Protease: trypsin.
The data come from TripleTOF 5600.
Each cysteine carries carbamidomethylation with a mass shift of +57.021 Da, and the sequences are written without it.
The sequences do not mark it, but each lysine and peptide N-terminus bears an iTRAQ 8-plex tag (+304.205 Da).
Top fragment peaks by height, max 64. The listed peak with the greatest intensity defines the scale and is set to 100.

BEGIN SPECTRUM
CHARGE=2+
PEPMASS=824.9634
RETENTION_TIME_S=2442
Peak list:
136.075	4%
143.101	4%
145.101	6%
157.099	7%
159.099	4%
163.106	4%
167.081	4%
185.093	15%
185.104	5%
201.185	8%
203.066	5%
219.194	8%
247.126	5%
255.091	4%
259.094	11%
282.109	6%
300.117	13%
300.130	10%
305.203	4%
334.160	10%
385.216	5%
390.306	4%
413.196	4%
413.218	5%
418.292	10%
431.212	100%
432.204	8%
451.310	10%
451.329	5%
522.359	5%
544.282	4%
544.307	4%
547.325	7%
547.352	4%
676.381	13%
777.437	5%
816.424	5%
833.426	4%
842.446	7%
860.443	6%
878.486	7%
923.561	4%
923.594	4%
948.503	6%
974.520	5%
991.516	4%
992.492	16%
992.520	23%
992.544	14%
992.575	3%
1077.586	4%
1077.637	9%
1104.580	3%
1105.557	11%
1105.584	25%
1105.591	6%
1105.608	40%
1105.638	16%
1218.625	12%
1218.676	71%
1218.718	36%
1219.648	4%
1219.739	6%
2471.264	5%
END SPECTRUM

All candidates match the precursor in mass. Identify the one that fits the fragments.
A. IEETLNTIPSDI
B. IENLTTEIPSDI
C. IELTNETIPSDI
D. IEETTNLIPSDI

Select D (IEETTNLIPSDI). The b and y ion matches total 9 for A, 7 for B, 7 for C and 11 for D.

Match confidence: high, 99%
Matched peaks:
ion	m/z
y2	247.13
y3	334.16
y4	431.21
y5	544.31
b1	418.29
b3	676.38
b4	777.44
b5	878.49
b6	992.52
b7	1105.61
b8	1218.68
y4-H2O	413.20
b6-H2O	974.52
a1	390.31
precursor-NH3^2	816.42
internal-PS-CO	157.10
internal-PS-H2O	167.08
internal-PS	185.09
internal-SD	203.07
internal-EE	259.09
internal-PSD-H2O	282.11
internal-PSD	300.12